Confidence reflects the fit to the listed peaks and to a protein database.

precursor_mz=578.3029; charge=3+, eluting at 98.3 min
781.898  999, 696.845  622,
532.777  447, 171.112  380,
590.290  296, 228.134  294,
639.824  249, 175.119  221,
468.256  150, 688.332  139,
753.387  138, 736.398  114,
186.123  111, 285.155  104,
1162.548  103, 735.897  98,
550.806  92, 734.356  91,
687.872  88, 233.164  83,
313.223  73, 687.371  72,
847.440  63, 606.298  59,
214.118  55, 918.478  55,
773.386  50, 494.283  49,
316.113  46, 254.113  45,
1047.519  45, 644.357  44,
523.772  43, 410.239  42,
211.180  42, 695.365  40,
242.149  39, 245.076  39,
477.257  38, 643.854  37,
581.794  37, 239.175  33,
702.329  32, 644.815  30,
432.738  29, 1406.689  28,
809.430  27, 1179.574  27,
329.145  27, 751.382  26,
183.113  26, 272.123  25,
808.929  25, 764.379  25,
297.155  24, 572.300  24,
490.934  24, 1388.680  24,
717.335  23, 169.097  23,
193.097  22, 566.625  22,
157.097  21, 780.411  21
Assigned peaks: 171.11 = b2+, 175.12 = y1+, 186.12 = int(NV-CO), 214.12 = int(NV), 228.13 = b3+, 242.15 = int(LQ), 245.08 = int(DE), 285.16 = int(GLN), 316.11 = int(DEA), 329.15 = int(NVD), 432.74 = y6++, 468.26 = y7++, 477.26 = y3-NH3+, 494.28 = y3+, 523.77 = y8-H2O++, 532.78 = y8++, 572.30 = parent-H2O+++, 590.29 = y9++, 606.30 = y4-NH3+, 639.82 = y10++, 688.33 = y11-NH3++, 696.85 = y11++, 734.36 = y5-NH3+, 751.38 = y5+, 753.39 = y12++, 773.39 = y13-NH3++, 781.90 = y13++, 847.44 = y6-NH3+, 918.48 = y7-NH3+, 1047.52 = y8-NH3+, 1162.55 = y9-NH3+, 1179.57 = y9+
Best match: GLGLNVDEALQEYRR
Confidence: 99%
PTMs: none
Elemental formula: C74H121N23O25
Bonds covered: 11 of 14
From protein: DNA-directed RNA polymerase subunit beta (rpoB, Q5LMQ5)
Protein positions: 1155-1169
Taxon: Ruegeria pomeroyi
Observed mass: 1731.887 Da
Order taken from the database: G1-L2, Q11-E12, Y13-R14

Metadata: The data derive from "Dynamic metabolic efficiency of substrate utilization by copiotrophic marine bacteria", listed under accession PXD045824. The study's record names Alteromonas macleodii and Ruegeria pomeroyi DSS-3. The sample: strain: DSS-3; material: cells; medium: acetate. Proteins were proteolysed with trypsin. Mass spectrometer: Orbitrap Fusion.